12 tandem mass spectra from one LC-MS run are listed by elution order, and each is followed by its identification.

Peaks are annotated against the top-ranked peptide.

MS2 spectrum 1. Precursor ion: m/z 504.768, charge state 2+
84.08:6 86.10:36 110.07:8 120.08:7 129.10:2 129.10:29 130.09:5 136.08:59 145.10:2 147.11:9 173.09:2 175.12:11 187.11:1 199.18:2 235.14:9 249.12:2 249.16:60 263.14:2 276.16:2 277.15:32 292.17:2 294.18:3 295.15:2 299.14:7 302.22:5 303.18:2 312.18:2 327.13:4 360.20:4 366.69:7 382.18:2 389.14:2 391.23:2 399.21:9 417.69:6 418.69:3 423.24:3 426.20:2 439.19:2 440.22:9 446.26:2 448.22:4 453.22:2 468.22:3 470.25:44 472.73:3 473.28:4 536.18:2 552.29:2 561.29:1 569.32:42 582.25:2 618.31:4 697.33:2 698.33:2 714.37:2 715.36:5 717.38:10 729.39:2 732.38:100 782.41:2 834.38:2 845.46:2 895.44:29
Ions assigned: 86.10 immonium L/I | 110.07 immonium H | 136.08 immonium Y | 175.12 y_1 | 235.14 int(YV-28) | 249.16 a_2 | 263.14 int(YV) | 276.16 y_5-18^2+ | 277.15 b_2 | 295.15 y_2-17 | 299.14 int(YY-28) | 312.18 y_2 | 327.13 int(YY) | 366.69 y_6^2+ | 382.18 y_3-17 | 399.21 y_3 | 426.20 int(YYV) | 440.22 b_3 | 448.22 y_7^2+ | 453.22 y_4-17 | 470.25 y_4 | 552.29 y_5-17 | 569.32 y_5 | 714.37 y_6-18 | 715.36 y_6-17 | 732.38 y_6 | 895.44 y_7
Suggested sequence: IYYVASHR, probability 99%
Theoretical neutral mass: 1007.5189 Da | Explained intensity: 78%

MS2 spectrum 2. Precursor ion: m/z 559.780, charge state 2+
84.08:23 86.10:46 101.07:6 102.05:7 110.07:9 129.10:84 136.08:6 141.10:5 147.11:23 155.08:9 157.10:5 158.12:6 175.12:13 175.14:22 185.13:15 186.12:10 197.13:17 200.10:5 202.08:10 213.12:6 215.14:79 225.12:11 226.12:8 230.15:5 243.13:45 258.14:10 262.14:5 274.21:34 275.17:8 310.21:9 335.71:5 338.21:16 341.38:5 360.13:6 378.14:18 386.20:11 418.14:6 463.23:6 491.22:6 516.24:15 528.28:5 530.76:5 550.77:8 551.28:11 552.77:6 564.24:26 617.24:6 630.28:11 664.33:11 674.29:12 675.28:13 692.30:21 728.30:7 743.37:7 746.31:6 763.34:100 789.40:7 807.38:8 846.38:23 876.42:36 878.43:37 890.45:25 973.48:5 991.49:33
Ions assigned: 84.08 immonium K-17 | 86.10 immonium L/I | 101.07 immonium Q | 102.05 a_1 | 129.10 y_1-18 | 147.11 y_1 | 185.13 int(IA) | 200.10 int(AQ) | 215.14 a_2 | 225.12 b_2-18 | 243.13 b_2 | 258.14 y_2-17 | 275.17 y_2 | 338.21 b_3-18 | 360.13 int(AQC[Carbamidomethyl]) | 386.20 y_3-18 | 418.14 int(QC[Carbamidomethyl]E) | 550.77 parent-18^2+ | 564.24 y_4 | 674.29 y_5-18 | 675.28 y_5-17 | 692.30 y_5 | 746.31 y_6-17 | 763.34 y_6 | 876.42 y_7
Suggested sequence: ELIAQC[Carbamidomethyl]EQK, probability 99%
Theoretical neutral mass: 1117.5438 Da | Explained intensity: 58%

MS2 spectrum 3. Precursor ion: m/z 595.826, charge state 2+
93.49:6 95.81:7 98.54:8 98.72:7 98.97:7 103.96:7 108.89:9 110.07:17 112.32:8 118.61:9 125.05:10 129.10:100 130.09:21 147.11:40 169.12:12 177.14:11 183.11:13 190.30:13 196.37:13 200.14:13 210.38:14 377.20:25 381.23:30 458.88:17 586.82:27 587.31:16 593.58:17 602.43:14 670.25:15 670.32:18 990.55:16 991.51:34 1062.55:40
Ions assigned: 129.10 y_1-18 | 130.09 y_1-17 | 147.11 y_1 | 183.11 b_2-17 | 200.14 b_2 | 377.20 y_3 | 586.82 parent-18^2+ | 587.31 parent-17^2+ | 991.51 y_8 | 1062.55 y_9
Suggested sequence: KALEC[Carbamidomethyl]IVTEK, probability 90%
Theoretical neutral mass: 1189.6377 Da | Explained intensity: 53%

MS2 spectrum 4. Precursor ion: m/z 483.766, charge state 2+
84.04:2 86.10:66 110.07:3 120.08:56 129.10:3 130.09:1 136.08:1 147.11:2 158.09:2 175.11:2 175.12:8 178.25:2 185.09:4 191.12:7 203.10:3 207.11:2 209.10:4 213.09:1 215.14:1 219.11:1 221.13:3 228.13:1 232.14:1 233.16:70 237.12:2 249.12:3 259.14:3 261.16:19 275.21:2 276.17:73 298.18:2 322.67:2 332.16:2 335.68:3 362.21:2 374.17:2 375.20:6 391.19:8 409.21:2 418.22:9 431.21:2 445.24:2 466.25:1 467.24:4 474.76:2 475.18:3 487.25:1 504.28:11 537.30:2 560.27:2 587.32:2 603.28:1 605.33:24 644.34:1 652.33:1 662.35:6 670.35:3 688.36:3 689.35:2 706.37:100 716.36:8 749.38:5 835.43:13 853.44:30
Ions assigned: 86.10 immonium L/I | 120.08 immonium F | 158.09 y_1-17 | 175.11 int(TT-28) | 175.12 y_1 | 185.09 int(TT-18) | 203.10 int(TT) | 215.14 int(TL) | 221.13 int(FT-28) | 233.16 a_2 | 249.12 int(FT) | 259.14 y_2-17 | 261.16 b_2 | 276.17 y_2 | 362.21 b_3 | 374.17 y_3-17 | 391.19 y_3 | 418.22 y_7-18^2+ | 431.21 int(TTLD) | 445.24 b_4-18 | 474.76 parent-18^2+ | 487.25 y_4-17 | 504.28 y_4 | 587.32 y_5-18 | 605.33 y_5 | 688.36 y_6-18 | 689.35 y_6-17 | 706.37 y_6 | 835.43 y_7-18 | 853.44 y_7
Suggested sequence: IFTTLDTR, probability 99%
Theoretical neutral mass: 965.5182 Da | Explained intensity: 85%

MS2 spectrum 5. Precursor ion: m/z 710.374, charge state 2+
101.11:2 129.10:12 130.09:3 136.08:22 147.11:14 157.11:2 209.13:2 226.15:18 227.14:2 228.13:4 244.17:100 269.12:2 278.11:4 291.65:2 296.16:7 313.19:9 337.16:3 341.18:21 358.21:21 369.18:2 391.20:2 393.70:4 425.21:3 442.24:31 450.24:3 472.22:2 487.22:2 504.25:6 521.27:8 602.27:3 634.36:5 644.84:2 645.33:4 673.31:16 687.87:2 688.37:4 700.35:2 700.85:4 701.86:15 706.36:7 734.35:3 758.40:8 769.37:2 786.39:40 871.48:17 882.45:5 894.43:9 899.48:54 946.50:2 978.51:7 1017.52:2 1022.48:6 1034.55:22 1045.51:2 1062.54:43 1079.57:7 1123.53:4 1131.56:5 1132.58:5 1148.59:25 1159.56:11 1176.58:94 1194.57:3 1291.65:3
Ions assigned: 101.11 immonium K | 129.10 y_1-18 | 130.09 y_1-17 | 136.08 immonium Y | 147.11 y_1 | 226.15 y_2-18 | 227.14 y_2-17 | 244.17 y_2 | 278.11 int(YN) | 337.16 b_6^2+ | 341.18 y_3-17 | 358.21 y_3 | 391.20 int(LYN) | 393.70 b_7^2+ | 425.21 b_4-17 | 442.24 b_4 | 450.24 b_8^2+ | 504.25 y_4-17 | 521.27 y_4 | 602.27 b_5 | 634.36 y_5 | 673.31 b_6 | 701.86 parent-17^2+ | 758.40 a_7 | 769.37 b_7-17 | 786.39 b_7 | 871.48 a_8 | 882.45 b_8-17 | 899.48 b_8 | 978.51 y_8 | 1034.55 a_9 | 1045.51 b_9-17 | 1062.54 b_9 | 1148.59 a_10 | 1159.56 b_10-17 | 1176.58 b_10
Suggested sequence: RGIDC[Carbamidomethyl]ALLYNPK, probability 99%
Theoretical neutral mass: 1418.7340 Da | Explained intensity: 86%
Another precursor seems to contribute: INATQGMGAFNAAR [z=2] - 228.13 b_2 | 706.36 y_7 | 894.43 y_9 | 1022.48 y_10 | 1123.53 y_11 | 1194.57 y_12

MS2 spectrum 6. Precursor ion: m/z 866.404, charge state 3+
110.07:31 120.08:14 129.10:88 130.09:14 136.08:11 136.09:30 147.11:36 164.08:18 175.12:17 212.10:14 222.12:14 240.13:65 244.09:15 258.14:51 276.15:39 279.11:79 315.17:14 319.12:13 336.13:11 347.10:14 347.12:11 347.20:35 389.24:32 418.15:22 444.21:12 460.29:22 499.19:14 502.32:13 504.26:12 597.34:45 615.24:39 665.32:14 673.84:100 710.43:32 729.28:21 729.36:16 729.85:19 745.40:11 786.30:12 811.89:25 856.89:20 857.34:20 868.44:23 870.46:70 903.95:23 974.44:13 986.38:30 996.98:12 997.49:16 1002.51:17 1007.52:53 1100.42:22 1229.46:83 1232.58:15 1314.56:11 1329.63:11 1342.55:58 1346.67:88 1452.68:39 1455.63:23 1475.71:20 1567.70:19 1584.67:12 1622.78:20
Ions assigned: 110.07 immonium H | 120.08 immonium F | 175.12 y_1 | 212.10 int(PN) | 240.13 b_2-18 | 258.14 b_2 | 315.17 b_3 | 319.12 int(C[Carbamidomethyl]W-28) | 347.10 int(GEC[Carbamidomethyl]) | 347.12 int(C[Carbamidomethyl]W) | 347.20 y_3 | 418.15 int(C[Carbamidomethyl]WA) | 444.21 b_4 | 460.29 y_4 | 504.26 y_8^2+ | 597.34 y_5 | 665.32 y_11-17^2+ | 673.84 y_11^2+ | 710.43 y_6 | 729.36 y_12-18^2+ | 729.85 y_12-18^2+ isotope | 811.89 y_13^2+ | 868.44 y_14^2+ | 870.46 y_7 | 903.95 y_15^2+ | 974.44 b_8 | 996.98 y_16^2+ | 997.49 y_16^2+ isotope | 1007.52 y_8 | 1232.58 y_10-17 | 1329.63 y_11-17 | 1346.67 y_11 | 1475.71 y_12 | 1622.78 y_13
Suggested sequence: EKGEC[Carbamidomethyl]WAIFEPNQHC[Carbamidomethyl]IHITAR via the M+1 peak, probability 90%
Theoretical neutral mass: 2595.2111 Da | Explained intensity: 53%

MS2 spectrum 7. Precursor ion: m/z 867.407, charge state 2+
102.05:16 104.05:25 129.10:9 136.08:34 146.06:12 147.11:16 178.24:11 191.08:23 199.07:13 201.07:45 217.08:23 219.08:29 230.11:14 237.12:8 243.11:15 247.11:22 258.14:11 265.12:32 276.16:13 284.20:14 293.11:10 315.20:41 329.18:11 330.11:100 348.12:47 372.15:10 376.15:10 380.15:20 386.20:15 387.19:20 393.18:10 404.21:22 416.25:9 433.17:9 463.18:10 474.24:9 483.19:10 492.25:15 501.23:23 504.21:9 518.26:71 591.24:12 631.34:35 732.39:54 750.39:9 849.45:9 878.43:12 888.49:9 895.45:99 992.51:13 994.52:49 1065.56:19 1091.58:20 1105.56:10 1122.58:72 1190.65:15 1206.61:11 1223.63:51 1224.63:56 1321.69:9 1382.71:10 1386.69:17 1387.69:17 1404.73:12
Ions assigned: 102.05 immonium E | 104.05 immonium M | 129.10 y_1-18 | 136.08 immonium Y | 147.11 y_1 | 191.08 a_2 | 199.07 int(SE-18) | 201.07 b_2-18 | 217.08 int(SE) | 219.08 b_2 | 230.11 int(TGA) | 237.12 int(YT-28) | 243.11 int(NQ) | 247.11 int(YT-18) | 258.14 y_2-18 | 265.12 int(YT) | 276.16 y_2 | 293.11 int(EY) | 329.18 int(TLN) | 330.11 b_3-18 | 348.12 b_3 | 372.15 int(NQE) | 380.15 int(SEY) | 386.20 y_3-18 | 387.19 y_3-17 | 393.18 int(YTGA) | 404.21 y_3 | 492.25 int(YTLN) | 501.23 y_4-17 | 518.26 y_4 | 631.34 y_5 | 732.39 y_6 | 878.43 y_7-17 | 895.45 y_7 | 994.52 y_8 | 1065.56 y_9 | 1105.56 y_10-17 | 1122.58 y_10 | 1206.61 y_11-17 | 1223.63 y_11 | 1224.63 y_11 isotope | 1386.69 y_12 | 1387.69 y_12 isotope
Suggested sequence: MSEYTGAVYTLNQEK, probability 99%
Theoretical neutral mass: 1732.7978 Da | Explained intensity: 82%

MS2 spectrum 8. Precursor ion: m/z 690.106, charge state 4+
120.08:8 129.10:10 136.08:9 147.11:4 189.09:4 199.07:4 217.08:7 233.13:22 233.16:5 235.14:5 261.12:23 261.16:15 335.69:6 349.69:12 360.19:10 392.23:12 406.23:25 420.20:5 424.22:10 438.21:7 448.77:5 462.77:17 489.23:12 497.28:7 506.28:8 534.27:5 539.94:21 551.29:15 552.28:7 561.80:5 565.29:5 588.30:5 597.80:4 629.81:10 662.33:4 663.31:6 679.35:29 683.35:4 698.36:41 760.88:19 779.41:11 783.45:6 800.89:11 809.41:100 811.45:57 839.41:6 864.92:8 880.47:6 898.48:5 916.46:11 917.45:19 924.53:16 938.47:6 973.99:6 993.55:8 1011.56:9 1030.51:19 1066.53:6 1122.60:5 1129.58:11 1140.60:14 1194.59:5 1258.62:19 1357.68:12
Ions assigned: 120.08 immonium F | 129.10 y_1-18 | 136.08 immonium Y | 147.11 y_1 | 189.09 int(SE-28) | 199.07 int(SE-18) | 217.08 int(SE) | 233.13 int(PY-28) | 261.12 int(PY) | 261.16 y_2 | 349.69 b_6^2+ | 360.19 int(PYV) | 406.23 b_7^2+ | 424.22 y_3 | 438.21 b_4 | 462.77 b_8^2+ | 489.23 int(EPYV) | 497.28 b_9-18^2+ | 506.28 b_9^2+ | 534.27 b_5-17 | 539.94 y_13^3+ | 551.29 b_5 | 552.28 y_4 | 561.80 b_10-18^2+ | 565.29 y_9^2+ | 588.30 int(PYVEV) | 629.81 y_10^2+ | 663.31 y_5-17 | 679.35 y_11^2+ | 698.36 b_6 | 760.88 y_12^2+ | 779.41 y_6 | 783.45 a_7 | 800.89 y_13-17^2+ | 809.41 y_13^2+ | 811.45 b_7 | 864.92 y_14-18^2+ | 916.46 y_7 | 917.45 y_15^2+ | 924.53 b_8 | 973.99 y_16^2+ | 993.55 b_9-18 | 1011.56 b_9 | 1030.51 y_8 | 1122.60 b_10-18 | 1129.58 y_9 | 1140.60 b_10 | 1258.62 y_10 | 1357.68 y_11
Suggested sequence: KGHDIFILSEPYVEVNHVQQYNK, probability 99%
Theoretical neutral mass: 2756.3922 Da | Explained intensity: 90% | Organism: Prevotella intermedia

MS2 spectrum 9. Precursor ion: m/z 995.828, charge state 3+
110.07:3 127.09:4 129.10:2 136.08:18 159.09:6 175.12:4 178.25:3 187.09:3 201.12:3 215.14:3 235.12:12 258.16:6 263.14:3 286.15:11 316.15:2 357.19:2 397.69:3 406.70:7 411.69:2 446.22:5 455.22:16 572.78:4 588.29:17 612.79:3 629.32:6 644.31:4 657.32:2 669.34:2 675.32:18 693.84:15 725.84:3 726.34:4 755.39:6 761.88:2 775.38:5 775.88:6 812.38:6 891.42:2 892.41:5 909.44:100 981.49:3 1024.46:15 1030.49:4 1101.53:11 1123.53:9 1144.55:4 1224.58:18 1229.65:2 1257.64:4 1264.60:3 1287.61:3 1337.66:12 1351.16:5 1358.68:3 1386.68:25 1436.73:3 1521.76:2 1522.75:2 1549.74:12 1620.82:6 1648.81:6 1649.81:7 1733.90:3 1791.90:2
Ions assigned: 110.07 immonium H | 136.08 immonium Y | 159.09 immonium W | 175.12 y_1 | 201.12 int(TV) | 215.14 int(IT) | 235.12 int(PH) | 258.16 a_2 | 263.14 int(YV) | 286.15 b_2 | 316.15 int(TVD) | 357.19 b_3 | 397.69 y_7-18^2+ | 406.70 y_7^2+ | 446.22 y_8-18^2+ | 455.22 y_8^2+ | 572.78 b_10^2+ | 588.29 y_5 | 612.79 y_11^2+ | 629.32 b_11^2+ | 657.32 y_6-18 | 669.34 y_12^2+ | 675.32 y_6 | 693.84 b_12^2+ | 755.39 b_7 | 775.38 b_13^2+ | 775.88 b_13^2+ isotope | 812.38 y_7 | 891.42 y_8-18 | 892.41 y_8-17 | 909.44 y_8 | 981.49 b_9 | 1024.46 y_9 | 1123.53 y_10 | 1144.55 b_10 | 1224.58 y_11 | 1229.65 a_11 | 1257.64 b_11 | 1337.66 y_12 | 1358.68 a_12 | 1386.68 b_12 | 1436.73 y_13 | 1521.76 a_13 | 1549.74 b_13 | 1620.82 a_14 | 1648.81 b_14 | 1649.81 b_14 isotope
Suggested sequence: VWAGNARPEYLEYVITVDPHSPNMAR, probability 99%
Theoretical neutral mass: 2984.4603 Da | Explained intensity: 88%

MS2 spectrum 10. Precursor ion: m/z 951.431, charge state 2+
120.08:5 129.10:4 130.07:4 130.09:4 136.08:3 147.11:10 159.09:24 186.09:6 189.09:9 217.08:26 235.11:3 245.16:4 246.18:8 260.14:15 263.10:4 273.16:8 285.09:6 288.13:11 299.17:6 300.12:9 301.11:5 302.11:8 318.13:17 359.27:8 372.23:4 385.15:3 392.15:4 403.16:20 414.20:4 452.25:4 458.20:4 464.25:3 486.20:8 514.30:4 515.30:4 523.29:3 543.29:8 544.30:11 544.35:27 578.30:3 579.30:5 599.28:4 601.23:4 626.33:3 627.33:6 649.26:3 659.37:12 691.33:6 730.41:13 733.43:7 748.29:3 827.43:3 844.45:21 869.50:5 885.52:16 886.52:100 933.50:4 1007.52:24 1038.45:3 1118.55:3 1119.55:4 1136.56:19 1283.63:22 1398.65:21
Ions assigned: 120.08 immonium F | 129.10 y_1-18 | 130.09 y_1-17 | 136.08 immonium Y | 147.11 y_1 | 159.09 immonium W | 186.09 int(NA) | 189.09 a_2 | 217.08 b_2 | 235.11 int(DF-28) | 246.18 y_2 | 260.14 int(TW-28) | 263.10 int(DF) | 288.13 int(TW) | 299.17 int(GQL) | 300.12 b_3-18 | 301.11 int(NAD) | 302.11 int(WD) | 318.13 b_3 | 359.27 y_3 | 385.15 int(TWD-18) | 392.15 int(DFE) | 403.16 int(TWD) | 414.20 int(DGQL) | 486.20 b_4-18 | 544.35 y_5 | 601.23 b_5-18 | 659.37 y_6 | 730.41 y_7 | 748.29 b_6-18 | 827.43 y_8-17 | 844.45 y_8 | 1007.52 y_9 | 1118.55 y_10-18 | 1119.55 y_10-18 isotope | 1136.56 y_10 | 1283.63 y_11 | 1398.65 y_12
Suggested sequence: SETWDFEYNADGQLVK, probability 99%
Theoretical neutral mass: 1900.8479 Da | Explained intensity: 63%

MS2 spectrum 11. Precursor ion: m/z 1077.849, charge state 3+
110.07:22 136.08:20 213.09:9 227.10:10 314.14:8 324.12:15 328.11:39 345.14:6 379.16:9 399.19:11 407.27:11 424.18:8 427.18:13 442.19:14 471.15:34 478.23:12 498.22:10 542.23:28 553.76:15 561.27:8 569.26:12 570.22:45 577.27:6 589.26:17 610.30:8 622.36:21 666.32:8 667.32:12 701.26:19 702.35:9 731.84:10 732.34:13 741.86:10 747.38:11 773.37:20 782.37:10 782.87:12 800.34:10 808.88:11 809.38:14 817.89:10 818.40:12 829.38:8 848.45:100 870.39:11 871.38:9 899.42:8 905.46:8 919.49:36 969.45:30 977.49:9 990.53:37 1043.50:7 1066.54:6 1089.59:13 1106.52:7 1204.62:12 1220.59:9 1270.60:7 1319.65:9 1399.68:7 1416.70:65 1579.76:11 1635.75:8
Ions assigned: 110.07 immonium H | 136.08 immonium Y | 213.09 int(PD) | 227.10 int(PE) | 314.14 int(PES) | 324.12 b_3-17 | 328.11 int(PDD) | 345.14 int(NET) | 407.27 y_3 | 424.18 b_4-64 | 427.18 int(PDDV) | 442.19 int(PESQ) | 471.15 b_4-17 | 498.22 int(PDDVA) | 553.76 b_10-18^2+ | 569.26 int(PDDVAA) | 570.22 b_5-17 | 589.26 int(PESQF) | 610.30 b_11-18^2+ | 622.36 y_5 | 667.32 b_12-18^2+ | 701.26 b_6-17 | 702.35 int(PESQFI) | 731.84 b_13-18^2+ | 732.34 b_13-17^2+ | 782.37 b_14-18^2+ | 782.87 b_14-18^2+ isotope | 800.34 b_7-17 | 817.89 b_15-18^2+ | 848.45 y_7 | 870.39 b_8-18 | 899.42 b_16-18^2+ | 919.49 y_8 | 969.45 b_9-18 | 990.53 y_9 | 1089.59 y_10 | 1106.52 b_10-18 | 1204.62 y_11 | 1220.59 b_11-17 | 1319.65 y_12 | 1399.68 y_13-17 | 1416.70 y_13 | 1579.76 y_14 | 1635.75 b_15-17
Suggested sequence: QPDM[Oxidation]VMVAVHLNETAYPDDVAAPESQFIK, probability 85%; alternatively something unlisted, probability 15%
Theoretical neutral mass: 3230.5264 Da | Explained intensity: 79%

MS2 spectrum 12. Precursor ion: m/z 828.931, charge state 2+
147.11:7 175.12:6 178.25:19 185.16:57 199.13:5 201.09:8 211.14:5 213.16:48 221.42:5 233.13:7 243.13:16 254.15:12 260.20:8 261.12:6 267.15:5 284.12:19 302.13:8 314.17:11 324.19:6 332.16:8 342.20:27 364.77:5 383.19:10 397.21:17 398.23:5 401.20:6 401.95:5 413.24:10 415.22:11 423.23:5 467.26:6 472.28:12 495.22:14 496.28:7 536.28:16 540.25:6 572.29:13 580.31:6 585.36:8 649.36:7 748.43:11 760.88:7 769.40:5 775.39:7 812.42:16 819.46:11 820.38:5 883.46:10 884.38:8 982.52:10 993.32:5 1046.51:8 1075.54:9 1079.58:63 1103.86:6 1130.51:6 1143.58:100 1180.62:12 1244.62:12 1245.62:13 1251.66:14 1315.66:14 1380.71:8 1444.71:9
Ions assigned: 147.11 y_1 | 185.16 a_2 | 201.09 int(EA) | 213.16 b_2 | 233.13 int(PY-28) | 243.13 int(LE) | 260.20 y_2 | 261.12 int(PY) | 284.12 int(EAT-18) | 302.13 int(EAT) | 314.17 int(LEA) | 324.19 b_3-18 | 332.16 int(PYA) | 342.20 b_3 | 413.24 b_4 | 415.22 int(LEAT) | 472.28 y_4-64 | 495.22 int(PYAY) | 496.28 b_5-18 | 536.28 y_4 | 572.29 y_9^2+ | 649.36 y_5 | 748.43 y_6-64 | 812.42 y_6 | 819.46 y_7-64 | 883.46 y_7 | 982.52 y_8-64 | 1046.51 y_8 | 1079.58 y_9-64 | 1143.58 y_9 | 1180.62 y_10-64 | 1244.62 y_10 | 1245.62 y_10 isotope | 1251.66 y_11-64 | 1315.66 y_11 | 1380.71 y_12-64 | 1444.71 y_12
Suggested sequence: VLEATPYAYIM[Oxidation]ELK, probability 99%
Theoretical neutral mass: 1655.8480 Da | Explained intensity: 76%

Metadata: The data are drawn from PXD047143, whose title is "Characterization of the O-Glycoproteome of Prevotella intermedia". organism=Prevotella intermedia ATCC 25611 = DSM 20706. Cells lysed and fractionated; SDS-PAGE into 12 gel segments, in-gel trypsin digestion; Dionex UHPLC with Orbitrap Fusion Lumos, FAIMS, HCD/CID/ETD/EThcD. Experimental condition: strain: ATCC 25611. The protease here was trypsin. Data acquired on Orbitrap Fusion Lumos.